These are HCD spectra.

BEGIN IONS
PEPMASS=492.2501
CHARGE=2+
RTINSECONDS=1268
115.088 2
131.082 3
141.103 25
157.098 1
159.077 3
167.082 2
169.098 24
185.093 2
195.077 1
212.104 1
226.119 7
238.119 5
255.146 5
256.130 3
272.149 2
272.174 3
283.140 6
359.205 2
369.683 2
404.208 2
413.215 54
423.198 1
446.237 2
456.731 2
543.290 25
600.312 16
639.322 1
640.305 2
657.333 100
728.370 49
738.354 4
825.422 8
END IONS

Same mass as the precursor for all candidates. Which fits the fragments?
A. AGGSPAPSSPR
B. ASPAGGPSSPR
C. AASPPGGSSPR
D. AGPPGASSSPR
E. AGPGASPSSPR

B = ASPAGGPSSPR. The counts of b and y ions that match are 6 for A, 13 for B, 5 for C, 5 for D and 8 for E.

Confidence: secure
Peak labels:
ion	m/z
a(2)	131.082
internal PA-CO	141.103
internal SP-CO	157.098
b(2)	159.077
internal SP-H2O	167.082
internal PA	169.098
internal SP	185.093
internal GGP	212.104
internal PAG	226.119
b(3)-H2O	238.119
y(2)-NH3	255.146
b(3)	256.130
y(5)^2	272.149
y(2)	272.174
internal PAGG	283.140
y(3)	359.205
y(9)-H2O^2	404.208
y(9)^2	413.215
b(6)-H2O	423.198
y(4)	446.237
y(10)^2	456.731
y(5)	543.290
y(6)	600.312
y(7)-H2O	639.322
y(7)-NH3	640.305
y(7)	657.333
y(8)	728.370
y(9)	825.422